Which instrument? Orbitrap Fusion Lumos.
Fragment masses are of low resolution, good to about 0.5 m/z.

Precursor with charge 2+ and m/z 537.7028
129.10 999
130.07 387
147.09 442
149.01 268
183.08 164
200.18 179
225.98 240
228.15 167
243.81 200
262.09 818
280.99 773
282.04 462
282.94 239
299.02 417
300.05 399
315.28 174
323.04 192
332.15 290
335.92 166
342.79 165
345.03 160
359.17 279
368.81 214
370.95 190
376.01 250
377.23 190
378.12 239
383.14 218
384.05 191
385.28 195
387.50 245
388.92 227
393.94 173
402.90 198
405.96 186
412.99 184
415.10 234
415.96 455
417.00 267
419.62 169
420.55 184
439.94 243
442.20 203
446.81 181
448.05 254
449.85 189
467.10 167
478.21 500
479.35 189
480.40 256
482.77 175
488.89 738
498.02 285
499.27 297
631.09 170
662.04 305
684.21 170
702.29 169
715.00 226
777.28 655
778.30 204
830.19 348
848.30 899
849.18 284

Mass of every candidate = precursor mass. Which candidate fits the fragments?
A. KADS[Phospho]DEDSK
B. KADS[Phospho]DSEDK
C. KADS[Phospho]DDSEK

Select B (KADS[Phospho]DSEDK). Compare the matched b and y ions: 5 for A, 8 for B and 5 for C.

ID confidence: firm, 98%
Matched peaks: 129.10 y1-H2O | 848.30 y8-H3PO4 | 262.09 y2 | 488.89 precursor-H3PO4++ | 777.28 y7-H3PO4 | 478.21 y4 | 415.96 b8-H3PO4++ | 147.09 y1 | 830.19 b8-H3PO4 | 499.27 b5-H3PO4 | 849.18 y8-H3PO4 isotope | 778.30 y7-H3PO4 isotope | 479.35 y4 isotope | 200.18 b2 | 315.28 b3 | 684.21 b6 | 183.08 b2-NH3